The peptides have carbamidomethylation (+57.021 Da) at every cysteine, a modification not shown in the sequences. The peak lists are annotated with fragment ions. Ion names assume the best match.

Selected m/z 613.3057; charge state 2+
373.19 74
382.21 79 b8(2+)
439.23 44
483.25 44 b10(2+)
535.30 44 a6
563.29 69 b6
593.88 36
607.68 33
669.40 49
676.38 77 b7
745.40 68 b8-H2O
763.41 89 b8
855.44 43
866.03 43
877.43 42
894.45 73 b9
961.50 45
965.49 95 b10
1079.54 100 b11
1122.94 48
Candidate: HTGPGILSMANAG
Probability: 0.99
Molecular formula: C51H84N16O17S; Calculated monoisotopic mass: 1224.5921 Da; Mass error: +3.9 ppm; Cleavages seen: 6 of 12; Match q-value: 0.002

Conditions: The sample derives from Arabidopsis thaliana. Recorded for this sample: strain: Col-0; time: 2.5 weeks growth; medium: soil, 16 hour photoperiod. Digestion: trypsin. MS/MS acquired on Q Exactive.